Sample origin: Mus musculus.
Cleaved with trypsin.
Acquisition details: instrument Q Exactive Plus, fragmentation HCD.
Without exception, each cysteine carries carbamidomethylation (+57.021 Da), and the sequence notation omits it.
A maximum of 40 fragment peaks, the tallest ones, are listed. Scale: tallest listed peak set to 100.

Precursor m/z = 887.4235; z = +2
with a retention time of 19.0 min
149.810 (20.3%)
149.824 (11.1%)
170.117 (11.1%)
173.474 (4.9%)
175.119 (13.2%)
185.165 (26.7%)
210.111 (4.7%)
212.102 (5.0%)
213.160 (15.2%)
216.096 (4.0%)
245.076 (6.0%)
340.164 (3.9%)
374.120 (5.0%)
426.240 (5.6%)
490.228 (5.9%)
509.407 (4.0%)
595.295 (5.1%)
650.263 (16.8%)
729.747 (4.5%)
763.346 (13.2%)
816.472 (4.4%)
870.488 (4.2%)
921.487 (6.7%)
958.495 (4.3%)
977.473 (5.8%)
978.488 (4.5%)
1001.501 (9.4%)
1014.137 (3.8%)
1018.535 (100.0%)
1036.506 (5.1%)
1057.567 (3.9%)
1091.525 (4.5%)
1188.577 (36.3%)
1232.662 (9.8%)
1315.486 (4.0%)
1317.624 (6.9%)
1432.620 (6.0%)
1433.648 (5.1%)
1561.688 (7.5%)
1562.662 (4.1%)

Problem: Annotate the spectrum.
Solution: 1188.577 (y9); 185.165 (a2); 650.263 (y5); 213.160 (b2); 175.119 (y1); 763.346 (y6); 1561.688 (y12); 1317.624 (y10); 1432.620 (y11); 490.228 (y4); 977.473 (y7); 426.240 (int PNK[hydroxyisobutyryl]); 374.120 (int EDE); 1091.525 (y8)

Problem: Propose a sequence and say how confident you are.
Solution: IVEDEPNK[hydroxyisobutyryl]ICEADR
Conf.: very likely, 90%

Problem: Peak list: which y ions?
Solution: y1, y4, y5, y6, y7, y8, y9, y10, y11 and y12.